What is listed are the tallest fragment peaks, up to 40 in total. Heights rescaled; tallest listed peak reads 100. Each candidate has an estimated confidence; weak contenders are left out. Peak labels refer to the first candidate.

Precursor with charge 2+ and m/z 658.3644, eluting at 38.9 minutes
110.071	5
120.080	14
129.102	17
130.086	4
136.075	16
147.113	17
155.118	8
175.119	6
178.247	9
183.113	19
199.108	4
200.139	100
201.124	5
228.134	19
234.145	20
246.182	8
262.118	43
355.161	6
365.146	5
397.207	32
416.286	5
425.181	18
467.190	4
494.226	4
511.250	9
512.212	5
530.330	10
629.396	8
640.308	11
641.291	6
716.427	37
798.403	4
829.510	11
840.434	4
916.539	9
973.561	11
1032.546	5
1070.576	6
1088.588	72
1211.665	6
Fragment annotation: {"147.113": "y1", "246.182": "y2", "416.286": "y4", "530.330": "y5", "629.396": "y6", "716.427": "y7", "829.510": "y8", "916.539": "y9", "973.561": "y10", "1088.588": "y11", "228.134": "b2", "129.102": "y1-H2O", "130.086": "y1-NH3", "1070.576": "y11-H2O", "200.139": "a2", "183.113": "internal SI-H2O", "201.124": "internal SI"}
Matches:
* NLDGSISVNAVVK (99%)
Modifications: none | Elemental formula: C56H98N16O20 | Calculated monoisotopic mass: 1314.7143 Da | Explained intensity: 59% | Cleavages seen: 10 of 12 | Stretches of unproven order: N1-L2, A10-V11

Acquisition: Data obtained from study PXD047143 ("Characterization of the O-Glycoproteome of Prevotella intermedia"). Taxon: Prevotella intermedia ATCC 25611 = DSM 20706. Conditions of this sample: strain: ATCC 25611. Digestion enzyme: trypsin. MS/MS acquired on Orbitrap Fusion Lumos.